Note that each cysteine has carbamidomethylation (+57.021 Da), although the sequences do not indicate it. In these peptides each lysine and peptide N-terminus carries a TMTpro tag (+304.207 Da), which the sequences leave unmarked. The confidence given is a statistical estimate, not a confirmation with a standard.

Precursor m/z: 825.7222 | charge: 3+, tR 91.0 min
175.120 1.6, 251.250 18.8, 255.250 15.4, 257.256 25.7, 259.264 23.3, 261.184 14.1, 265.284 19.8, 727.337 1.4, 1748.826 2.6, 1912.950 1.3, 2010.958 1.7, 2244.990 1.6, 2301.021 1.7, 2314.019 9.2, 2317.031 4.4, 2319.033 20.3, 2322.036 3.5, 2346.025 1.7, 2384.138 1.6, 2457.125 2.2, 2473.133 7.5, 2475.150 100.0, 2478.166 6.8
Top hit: CFDKFCANTCVECR
Certainty: 60%
Next best: something else, probability 40%
Neutral mass: 2474.145 Da
Ion assignments:
175.120	y1
727.337	b3
1748.826	y11
2301.021	b13
2475.150	prec

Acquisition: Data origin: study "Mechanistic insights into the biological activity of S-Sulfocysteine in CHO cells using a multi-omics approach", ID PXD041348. organism=Cricetulus griseus. Sample details: run type: fraction series; strain: CHO-K1 GS; material: cells; extract: tryptic peptides, high pH reversed-phase fraction; fraction: fraction 3. Proteolysis was carried out with trypsin. The instrument used was timsTOF Pro.